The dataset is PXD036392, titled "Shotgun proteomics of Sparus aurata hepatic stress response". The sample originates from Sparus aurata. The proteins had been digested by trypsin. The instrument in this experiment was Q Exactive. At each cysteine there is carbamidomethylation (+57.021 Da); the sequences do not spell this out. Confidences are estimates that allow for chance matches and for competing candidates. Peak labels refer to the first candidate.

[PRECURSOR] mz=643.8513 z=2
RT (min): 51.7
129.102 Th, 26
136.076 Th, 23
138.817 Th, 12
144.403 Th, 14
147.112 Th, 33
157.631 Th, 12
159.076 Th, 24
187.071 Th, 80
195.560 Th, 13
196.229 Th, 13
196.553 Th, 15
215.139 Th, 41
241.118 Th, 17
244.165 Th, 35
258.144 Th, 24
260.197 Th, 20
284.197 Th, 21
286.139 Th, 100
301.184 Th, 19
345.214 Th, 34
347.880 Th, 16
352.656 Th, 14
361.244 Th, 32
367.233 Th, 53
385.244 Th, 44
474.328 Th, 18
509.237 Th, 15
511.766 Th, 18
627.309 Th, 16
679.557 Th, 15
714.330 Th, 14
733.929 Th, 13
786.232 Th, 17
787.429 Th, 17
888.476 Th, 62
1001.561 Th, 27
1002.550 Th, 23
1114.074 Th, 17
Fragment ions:
- 147.112: y1 +K
- 244.165: y2 +P
- 345.214: y3 +T
- 787.429: y8
- 888.476: y9 +T
- 1001.561: y10 +I
- 187.071: b2 +DA
- 286.139: b3 +V
- 129.102: y1-18
- 159.076: a2
- 258.144: a3
- 215.139: int IT
- 284.197: int AVI
- 385.244: int AVIT
ID: DAVITSNGALTPK
Certainty: 99%
PTMs: none | Formula: C55H95N15O20 | Theoretical neutral mass: 1285.6878 Da | Error: +0.2 ppm | Matched intensity: 56% | Bonds covered: 7 of 12 | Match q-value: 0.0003 | Precursor neutral mass: 1285.688 Da | Order not fixed by the main ion series: D1-A2, S6-L10